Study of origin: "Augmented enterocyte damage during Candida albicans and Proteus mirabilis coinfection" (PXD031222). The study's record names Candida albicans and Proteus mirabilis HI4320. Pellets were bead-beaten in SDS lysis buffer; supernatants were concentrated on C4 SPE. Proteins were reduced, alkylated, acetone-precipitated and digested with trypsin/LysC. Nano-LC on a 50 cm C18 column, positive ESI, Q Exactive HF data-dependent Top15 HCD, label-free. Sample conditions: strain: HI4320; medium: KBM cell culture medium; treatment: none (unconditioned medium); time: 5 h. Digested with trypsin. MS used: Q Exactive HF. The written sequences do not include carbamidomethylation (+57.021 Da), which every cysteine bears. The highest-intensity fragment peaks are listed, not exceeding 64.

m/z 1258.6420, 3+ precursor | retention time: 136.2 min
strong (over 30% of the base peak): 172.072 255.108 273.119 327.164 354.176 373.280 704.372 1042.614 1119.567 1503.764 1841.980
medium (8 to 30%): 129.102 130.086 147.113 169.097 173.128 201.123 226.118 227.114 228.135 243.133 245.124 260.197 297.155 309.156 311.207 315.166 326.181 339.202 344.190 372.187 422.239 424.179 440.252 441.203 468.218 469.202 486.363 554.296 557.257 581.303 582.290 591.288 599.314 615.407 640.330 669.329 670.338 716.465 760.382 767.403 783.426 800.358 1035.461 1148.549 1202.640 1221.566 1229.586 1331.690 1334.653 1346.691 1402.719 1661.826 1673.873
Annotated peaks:
| m/z | ion |
|---|---|
| 129.102 | y1-18 |
| 130.086 | y1-17 |
| 147.113 | y1 |
| 169.097 | internal PA |
| 172.072 | b2 |
| 173.128 | internal TV-28 |
| 201.123 | internal TV |
| 226.118 | internal PAG |
| 228.135 | internal NL |
| 245.124 | a3 |
| 255.108 | b3-18 |
| 260.197 | y2 |
| 273.119 | b3 |
| 297.155 | internal NTV-18 |
| 309.156 | internal PTQ-18 |
| 315.166 | internal NTV |
| 327.164 | internal PTQ |
| 339.202 | internal QLP |
| 344.190 | a4 |
| 354.176 | b4-18 |
| 372.187 | b4 |
| 373.280 | y3 |
| 440.252 | internal PAGIT |
| 468.218 | b5-18 |
| 469.202 | b5-17 |
| 486.363 | y4 |
| 557.257 | internal PTQTE |
| 581.303 | b6-18 |
| 582.290 | b6-17 |
| 591.288 | internal PVEHQ |
| 599.314 | b6 |
| 615.407 | y5 |
| 670.338 | internal PTQTEI |
| 704.372 | internal PVEHQL |
| 767.403 | b8-18 |
| 1042.614 | y9 |
| 1202.640 | y10 |
| 1229.586 | b12 |
| 1331.690 | y11 |
| 1402.719 | y12 |
| 1503.764 | y13 |
| 1673.873 | y15 |
| 1841.980 | y17 |
Peptide call: GNTVNLSVGYSHPVEHQLPAGITAECPTQTEILLK
Confidence in the match: high
Also possible: -
Elemental formula: C165H265N45O54S; Explained intensity: 74%; Cleavages seen: 17 of 34; Protein match: Large ribosomal subunit protein uL6 (rplF, B4F1J9); Location: 100-134; Order not fixed by the main ion series: G1-N2, N5-L6, S7-H12, P13-L18, P19-A20, G21-I22, P27-T30
Probable co-eluting peptide: IELSSAQQTDVNLPYVTADATGPK/2 at m/z 1259.64, with b2 243.133, y8 760.382, y11 1119.567, y13 1346.691, y16 1661.826